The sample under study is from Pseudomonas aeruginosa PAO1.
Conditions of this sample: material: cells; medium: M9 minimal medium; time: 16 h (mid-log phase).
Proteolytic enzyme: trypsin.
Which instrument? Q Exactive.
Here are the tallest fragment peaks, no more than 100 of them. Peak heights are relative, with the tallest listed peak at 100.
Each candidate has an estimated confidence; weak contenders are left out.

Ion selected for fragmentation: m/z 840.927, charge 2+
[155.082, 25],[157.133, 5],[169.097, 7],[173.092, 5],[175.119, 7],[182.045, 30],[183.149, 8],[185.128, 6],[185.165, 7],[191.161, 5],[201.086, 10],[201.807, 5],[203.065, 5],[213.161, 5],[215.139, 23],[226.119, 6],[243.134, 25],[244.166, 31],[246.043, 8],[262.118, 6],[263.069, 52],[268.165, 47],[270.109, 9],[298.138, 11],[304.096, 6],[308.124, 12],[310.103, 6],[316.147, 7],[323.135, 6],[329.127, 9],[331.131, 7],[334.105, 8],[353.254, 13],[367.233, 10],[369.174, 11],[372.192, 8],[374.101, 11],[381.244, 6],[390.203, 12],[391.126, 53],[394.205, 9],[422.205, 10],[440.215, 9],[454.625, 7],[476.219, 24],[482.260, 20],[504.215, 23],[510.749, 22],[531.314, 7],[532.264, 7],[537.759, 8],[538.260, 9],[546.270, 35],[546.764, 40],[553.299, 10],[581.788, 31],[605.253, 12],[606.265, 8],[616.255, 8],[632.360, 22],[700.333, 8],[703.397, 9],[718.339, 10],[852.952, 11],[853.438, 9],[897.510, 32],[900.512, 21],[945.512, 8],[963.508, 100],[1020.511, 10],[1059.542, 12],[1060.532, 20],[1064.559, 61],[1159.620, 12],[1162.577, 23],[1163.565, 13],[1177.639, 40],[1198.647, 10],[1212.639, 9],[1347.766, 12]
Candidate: DM[Oxidation]AGLLTPYATGDLVK, probability 0.99
Modified residues: oxidation on M2
Elemental formula: C74H121N17O25S
Calculated mass: 1679.8440 Da
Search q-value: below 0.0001
Source protein: Probable transcarboxylase subunit (PA5435, Q9HTD1)
Organism: Pseudomonas aeruginosa
Stretches of unproven order: D1-M2, P8-Y9, G12-K16
Marked peaks: b2 at 263.069 | b3-CH4SO at 270.109 | b3 at 334.105 | b4 at 391.126 | b5-CH4SO at 440.215 | a5 at 476.219 | y9^2+ at 482.260 | b5 at 504.215 | y5 at 531.314 | b6-CH4SO at 553.299 | internal PYATGD at 605.253 | y6 at 632.360 | b7-H2O at 700.333 | y7 at 703.397 | b7 at 718.339 | y9-H2O at 945.512 | y9 at 963.508 | y10 at 1064.559 | y11-H2O at 1159.620 | y11 at 1177.639 | y13 at 1347.766